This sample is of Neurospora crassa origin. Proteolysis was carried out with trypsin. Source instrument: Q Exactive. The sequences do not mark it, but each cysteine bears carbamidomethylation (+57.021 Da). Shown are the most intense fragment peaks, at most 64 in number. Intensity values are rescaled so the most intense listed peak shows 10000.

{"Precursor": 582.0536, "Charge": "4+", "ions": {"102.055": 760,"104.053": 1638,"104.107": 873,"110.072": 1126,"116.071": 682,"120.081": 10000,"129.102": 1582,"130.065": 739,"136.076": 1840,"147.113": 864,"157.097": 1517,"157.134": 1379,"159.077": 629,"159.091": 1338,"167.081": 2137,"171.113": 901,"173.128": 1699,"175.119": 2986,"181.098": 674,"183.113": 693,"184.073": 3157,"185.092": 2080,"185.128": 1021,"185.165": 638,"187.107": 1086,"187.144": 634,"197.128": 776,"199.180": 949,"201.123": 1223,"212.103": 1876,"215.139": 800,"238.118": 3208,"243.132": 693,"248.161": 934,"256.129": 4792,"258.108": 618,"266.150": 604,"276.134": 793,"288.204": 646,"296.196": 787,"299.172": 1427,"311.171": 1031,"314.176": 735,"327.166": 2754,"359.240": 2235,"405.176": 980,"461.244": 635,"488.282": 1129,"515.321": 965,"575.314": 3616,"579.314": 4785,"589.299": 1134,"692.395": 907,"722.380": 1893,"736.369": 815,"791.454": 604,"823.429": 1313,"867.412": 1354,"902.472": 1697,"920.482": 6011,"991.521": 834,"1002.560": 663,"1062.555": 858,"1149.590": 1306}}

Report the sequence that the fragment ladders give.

The 4+ precursor at m/z 582.0536 corresponds to a neutral mass of 2324.185 Da.

y ions: C-terminus first, starting mass water plus a proton (19.018):
y1 175.119: +156.101 = R
y2 288.204: +113.085 = L/I
y3 359.240: +71.036 = A
y4 488.282: +129.042 = E
y5 575.314: +87.032 = S
y6 722.380: +147.066 = F
y7 823.429: +101.049 = T
y8 920.482: +97.053 = P
y9 991.521: +71.039 = A
y10 1062.555: +71.034 = A
y11 1149.590: +87.035 = S
Mass difference, last y ion to MH+: 1175.60 = a stretch of undetermined residues

For the b series, read from the N-terminus and start from a proton (1.007):
b2 185.128: +184.121 = perhaps A + L/I (order unknown)
b(n) 589.299: +404.171 = a stretch of undetermined residues
b(n) 736.369: +147.070 = F
b(n) 867.412: +131.043 = M

b 867.412 plus y 1149.590 differs from the neutral mass plus two protons by 309.20 = a stretch of undetermined residues

From these steps alone: (184.121 Da)(404.171 Da)FM(309.20 Da)SAAPTFSEALR. Leu and Ile weigh the same, so both are written L.

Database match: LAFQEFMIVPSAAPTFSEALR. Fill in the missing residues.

Gap 184.121 -> LA (184.121)
Gap 404.171 -> FQE (404.170)
Gap 309.20 -> IVP (309.205)
Its calculated mass is 2324.187 Da, and the precursor gives 2324.185.

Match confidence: secure, 99%
Identified fragments:
m/z 175.12: y1
m/z 288.20: y2
m/z 359.24: y3
m/z 488.28: y4
m/z 575.31: y5
m/z 722.38: y6
m/z 823.43: y7
m/z 920.48: y8
m/z 991.52: y9
m/z 1062.56: y10
m/z 1149.59: y11
m/z 185.13: b2
m/z 589.30: b5
m/z 736.37: b6
m/z 867.41: b7
m/z 902.47: y8-H2O
m/z 157.13: a2
m/z 157.10: int PS-CO
m/z 159.08: int SA
m/z 167.08: int PS-H2O
m/z 185.09: int PS
m/z 197.13: int VP
m/z 238.12: int PSA-H2O
m/z 256.13: int PSA
m/z 258.11: int QE
m/z 276.13: int FQ
m/z 327.17: int PSAA
m/z 405.18: int FQE
m/z 102.06: immonium E
m/z 104.05: immonium M
m/z 120.08: immonium F